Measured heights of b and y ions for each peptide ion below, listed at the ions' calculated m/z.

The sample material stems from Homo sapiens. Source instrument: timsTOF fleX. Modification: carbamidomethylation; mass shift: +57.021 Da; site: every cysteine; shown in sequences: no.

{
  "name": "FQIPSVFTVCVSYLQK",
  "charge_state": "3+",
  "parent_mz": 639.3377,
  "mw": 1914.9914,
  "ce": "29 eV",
  "msms": [[897.450, 100, "y_7"], [737.419, 93, "y_6"], [764.397, 80, "y_13++"], [275.171, 71, "y_2"], [672.372, 68, "b_6"], [622.821, 64, "y_10++"], [1019.556, 61, "b_9"], [820.939, 57, "y_14++"], [498.763, 56, "y_8++"], [449.229, 55, "y_7++"], [672.355, 50, "y_11++"], [996.518, 43, "y_8"], [389.218, 40, "b_3"], [551.319, 40, "y_4"], [638.351, 38, "y_5"], [1244.634, 38, "y_10"], [819.440, 37, "b_7"], [1097.566, 37, "y_9"], [920.488, 36, "b_8"], [573.303, 27, "b_5"], [1430.735, 9, "y_12"]]
}

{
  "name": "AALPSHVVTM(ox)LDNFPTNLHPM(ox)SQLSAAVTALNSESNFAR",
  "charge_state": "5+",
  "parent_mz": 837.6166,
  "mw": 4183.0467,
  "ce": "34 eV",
  "msms": [[775.446, 100, "b_8"], [912.951, 100, "b_17++"], [756.879, 89, "b_14++"], [1209.586, 72, "y_11"], [605.297, 71, "y_11++"], [594.299, 66, "y_5"], [676.378, 64, "b_7"], [924.417, 58, "y_8"], [723.342, 52, "y_6"], [393.224, 41, "y_3"], [810.374, 34, "y_7"], [1037.501, 13, "y_9"]]
}

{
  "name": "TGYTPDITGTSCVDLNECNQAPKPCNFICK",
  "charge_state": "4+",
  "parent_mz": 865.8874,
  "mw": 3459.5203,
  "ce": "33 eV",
  "msms": [[940.416, 100, "y_15++"], [883.395, 83, "y_14++"], [748.351, 70, "b_7"], [1054.472, 47, "y_17++"], [582.289, 41, "y_9++"], [469.715, 40, "y_7++"], [849.399, 40, "b_8"], [1184.021, 40, "y_19++"], [617.807, 40, "y_10++"], [738.858, 38, "y_12++"], [1104.006, 37, "y_18++"], [818.873, 32, "y_13++"], [996.958, 31, "y_16++"], [906.420, 31, "b_9"], [1468.626, 31, "b_14"], [1227.537, 28, "y_20++"], [635.267, 27, "b_6"], [1094.500, 26, "b_11"], [520.240, 25, "b_5"], [1007.468, 21, "b_10"], [423.187, 19, "b_4"], [1254.531, 15, "b_12"], [1695.753, 14, "b_16"], [938.422, 6, "y_7"]]
}

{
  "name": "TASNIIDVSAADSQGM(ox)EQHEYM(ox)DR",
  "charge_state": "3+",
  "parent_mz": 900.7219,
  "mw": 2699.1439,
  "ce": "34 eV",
  "msms": [[1050.915, 100, "y_18++"], [1221.021, 92, "y_21++"], [943.868, 72, "y_16++"], [487.251, 67, "b_5"], [901.463, 62, "b_9"], [1107.457, 59, "y_19++"]]
}

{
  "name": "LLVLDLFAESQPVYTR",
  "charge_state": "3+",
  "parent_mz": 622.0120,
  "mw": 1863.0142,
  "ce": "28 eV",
  "msms": [[635.351, 100, "y_5"], [667.439, 70, "b_6"], [885.544, 62, "b_8"], [850.442, 60, "y_7"], [276.167, 30, "y_2"], [763.410, 29, "y_6"], [814.507, 26, "b_7"]]
}

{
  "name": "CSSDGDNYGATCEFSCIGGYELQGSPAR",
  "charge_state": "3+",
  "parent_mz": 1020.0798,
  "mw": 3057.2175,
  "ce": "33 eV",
  "msms": [[1027.342, 100, "b_10"], [624.323, 92, "y_12++"], [728.405, 74, "y_7"], [248.070, 65, "b_2"], [567.781, 65, "y_11++"], [1016.449, 65, "y_18++"], [704.338, 62, "y_13++"], [1305.055, 62, "y_24++"], [736.220, 58, "b_7"], [747.854, 58, "y_14++"], [1051.967, 58, "y_19++"], [1406.085, 58, "y_26++"], [821.388, 57, "y_15++"], [1247.638, 53, "y_12"], [1162.010, 52, "y_21++"], [622.177, 45, "b_6"], [1080.478, 45, "y_20++"], [885.909, 43, "y_16++"], [1407.669, 42, "y_13"], [1134.554, 42, "y_11"], [956.305, 41, "b_9"], [430.241, 39, "y_4"], [899.284, 36, "b_8"], [615.321, 35, "y_6"], [343.209, 32, "y_3"], [1219.031, 28, "y_22++"], [1564.531, 21, "b_14"], [1077.532, 20, "y_10"], [1417.463, 20, "b_13"], [857.448, 19, "y_8"], [1020.511, 10, "y_9"], [487.262, 8, "y_5"], [1128.390, 8, "b_11"]]
}

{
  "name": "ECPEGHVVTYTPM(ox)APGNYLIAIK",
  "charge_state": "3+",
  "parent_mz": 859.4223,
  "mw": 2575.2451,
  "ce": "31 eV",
  "msms": [[652.358, 100, "y_12++"], [759.324, 58, "b_13++"], [908.393, 58, "b_8"], [988.583, 53, "y_9"], [1066.974, 52, "b_19++"], [637.280, 51, "b_11++"], [843.369, 47, "b_15++"], [530.313, 46, "y_10++"], [494.795, 43, "y_9++"], [794.842, 43, "b_14++"], [290.081, 40, "b_2"], [702.881, 37, "y_13++"], [834.937, 37, "y_15++"], [720.465, 34, "y_6"], [586.756, 33, "b_10++"], [1215.577, 32, "b_22++"], [444.318, 31, "y_4"], [1273.552, 31, "b_11"], [809.325, 30, "b_7"], [1159.035, 29, "b_21++"], [1009.441, 28, "b_9"], [1303.708, 28, "y_12"], [1144.093, 24, "y_21++"], [710.256, 21, "b_6"], [1172.504, 21, "b_10"], [1059.620, 6, "y_10"], [834.508, 5, "y_7"], [891.530, 5, "y_8"]]
}

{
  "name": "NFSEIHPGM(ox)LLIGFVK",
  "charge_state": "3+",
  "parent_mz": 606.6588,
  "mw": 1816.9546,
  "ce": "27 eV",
  "msms": [[852.463, 100, "y_15++"], [670.892, 77, "y_12++"], [778.929, 77, "y_14++"], [450.271, 75, "y_4"], [563.355, 68, "y_5"], [545.820, 67, "y_10++"], [1090.633, 64, "y_10"], [614.350, 53, "y_11++"], [728.336, 44, "b_6"], [735.413, 44, "y_13++"], [676.439, 38, "y_6"], [591.277, 37, "b_5"], [628.311, 11, "b_11++"]]
}

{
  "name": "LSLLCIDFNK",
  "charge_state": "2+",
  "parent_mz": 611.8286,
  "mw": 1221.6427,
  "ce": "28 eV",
  "msms": [[314.207, 100, "b_3"], [796.366, 77, "y_6"], [408.224, 61, "y_3"], [523.251, 58, "y_4"], [909.450, 51, "y_7"], [1022.534, 39, "y_8"], [700.406, 31, "b_6"], [636.335, 30, "y_5"], [1109.566, 22, "y_9"], [587.322, 21, "b_5"], [815.433, 17, "b_7"], [962.502, 14, "b_8"]]
}

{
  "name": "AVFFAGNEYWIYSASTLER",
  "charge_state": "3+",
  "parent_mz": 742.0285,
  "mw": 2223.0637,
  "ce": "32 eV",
  "msms": [[463.733, 100, "y_8++"], [518.293, 87, "y_4"], [1185.536, 71, "b_10"], [605.325, 66, "y_5"], [763.394, 66, "y_7"], [926.458, 60, "y_8"], [417.246, 48, "y_3"], [676.362, 46, "y_6"], [836.394, 44, "b_8"], [536.287, 33, "b_5"], [1225.621, 32, "y_10"], [999.457, 10, "b_9"]]
}

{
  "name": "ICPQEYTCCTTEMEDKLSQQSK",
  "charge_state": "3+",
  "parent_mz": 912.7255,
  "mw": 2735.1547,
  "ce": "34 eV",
  "msms": [[628.276, 100, "b_5"], [922.895, 93, "y_15++"], [1054.950, 89, "y_17++"], [1232.027, 82, "y_20++"], [791.339, 76, "b_6"], [973.419, 74, "y_16++"], [1322.626, 58, "y_11"]]
}